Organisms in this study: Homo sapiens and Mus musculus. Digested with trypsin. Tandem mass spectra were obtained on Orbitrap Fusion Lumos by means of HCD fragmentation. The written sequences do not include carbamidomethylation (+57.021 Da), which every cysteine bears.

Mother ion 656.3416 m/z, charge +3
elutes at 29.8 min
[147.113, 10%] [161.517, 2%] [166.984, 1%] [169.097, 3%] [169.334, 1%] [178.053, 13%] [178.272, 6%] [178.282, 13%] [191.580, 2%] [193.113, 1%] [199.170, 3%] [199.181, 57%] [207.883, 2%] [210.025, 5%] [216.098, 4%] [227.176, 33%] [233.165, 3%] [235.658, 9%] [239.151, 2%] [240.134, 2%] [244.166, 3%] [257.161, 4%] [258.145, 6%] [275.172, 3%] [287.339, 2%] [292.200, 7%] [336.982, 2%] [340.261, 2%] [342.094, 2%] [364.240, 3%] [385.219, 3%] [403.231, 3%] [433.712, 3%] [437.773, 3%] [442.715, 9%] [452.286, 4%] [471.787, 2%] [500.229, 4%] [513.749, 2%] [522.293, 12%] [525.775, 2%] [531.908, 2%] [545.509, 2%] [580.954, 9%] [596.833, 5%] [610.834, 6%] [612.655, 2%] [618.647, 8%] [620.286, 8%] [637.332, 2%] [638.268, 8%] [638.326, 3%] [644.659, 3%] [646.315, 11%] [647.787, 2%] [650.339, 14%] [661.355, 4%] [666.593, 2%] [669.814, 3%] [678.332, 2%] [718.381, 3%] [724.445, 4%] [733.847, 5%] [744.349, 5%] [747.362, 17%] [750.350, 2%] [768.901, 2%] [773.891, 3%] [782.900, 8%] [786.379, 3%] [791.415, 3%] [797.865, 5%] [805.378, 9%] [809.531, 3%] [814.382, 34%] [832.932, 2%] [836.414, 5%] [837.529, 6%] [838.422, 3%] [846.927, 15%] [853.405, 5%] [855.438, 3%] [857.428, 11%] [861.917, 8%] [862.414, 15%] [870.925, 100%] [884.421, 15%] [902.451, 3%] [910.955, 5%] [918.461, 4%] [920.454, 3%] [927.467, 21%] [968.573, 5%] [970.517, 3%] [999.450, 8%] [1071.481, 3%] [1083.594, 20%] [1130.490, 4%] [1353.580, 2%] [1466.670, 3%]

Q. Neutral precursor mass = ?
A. Applying (m/z − 1.00728) × 3 yields 1966.003 Da.

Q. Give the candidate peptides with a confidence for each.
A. LLIGGRNIMDHTNEQQK [99%]

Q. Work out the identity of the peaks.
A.
870.93 y15^2+
199.18 a2
814.38 y14^2+
227.18 b2
927.47 y16^2+
1083.59 b10
747.36 y6
846.93 b15^2+
862.41 y15-NH3^2+
884.42 y7
650.34 parent-H2O^3+
646.32 y5
147.11 y1
442.72 y7^2+
805.38 y14-H2O^2+
580.95 y15^3+
618.65 y16^3+
999.45 y8
782.90 b14^2+
861.92 y15-H2O^2+
258.15 y2-NH3
610.83 b11^2+
837.53 b8
968.57 b9
910.96 b16^2+
216.10 internal TN
918.46 y16-H2O^2+
724.45 b7
257.16 y2-H2O
500.23 y8^2+
1130.49 y9
661.36 b12^2+
385.22 y3-H2O
809.53 a8
275.17 y2
433.71 y7-H2O^2+
838.42 b15-NH3^2+
403.23 y3
718.38 b13^2+
902.45 b16-NH3^2+
773.89 b14-H2O^2+
340.26 b3